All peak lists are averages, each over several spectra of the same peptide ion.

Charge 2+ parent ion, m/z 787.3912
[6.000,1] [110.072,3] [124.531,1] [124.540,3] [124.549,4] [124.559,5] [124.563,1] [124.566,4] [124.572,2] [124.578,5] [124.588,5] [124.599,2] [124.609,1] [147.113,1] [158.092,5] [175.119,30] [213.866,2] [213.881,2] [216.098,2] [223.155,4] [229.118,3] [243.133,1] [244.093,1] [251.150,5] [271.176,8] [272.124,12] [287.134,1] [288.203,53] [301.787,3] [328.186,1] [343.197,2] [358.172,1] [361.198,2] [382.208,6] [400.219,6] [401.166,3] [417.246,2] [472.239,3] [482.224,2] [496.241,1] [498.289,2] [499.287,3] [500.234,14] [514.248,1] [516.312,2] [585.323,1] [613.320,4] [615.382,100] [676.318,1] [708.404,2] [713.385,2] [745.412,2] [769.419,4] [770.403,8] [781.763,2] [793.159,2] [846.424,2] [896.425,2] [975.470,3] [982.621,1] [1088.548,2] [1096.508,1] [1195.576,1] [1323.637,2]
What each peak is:
* 175.119 = y1+
* 676.318 = y6+
* 846.424 = y8+
* 975.470 = y9+
* 1088.548 = y10+
* 216.098 = b3+
* 287.134 = b4+
* 358.172 = b5+
* 158.092 = y1-NH3+
Match: TGGAAQIEGLAAC(cam)AQR
Reliability: 90%
Modifications: carbamidomethylation on C13
Formula: C63H108N22O23S
Calculated mass: 1572.7678 Da
Protein match: Cell division protein FtsA (ftsA, P0ABH0)
Taxon: Escherichia coli
Order not shown by the fragments: T1-G3, G9-L10, A11-Q15

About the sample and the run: Sample species: Escherichia coli. Ion dissociation was performed by HCD.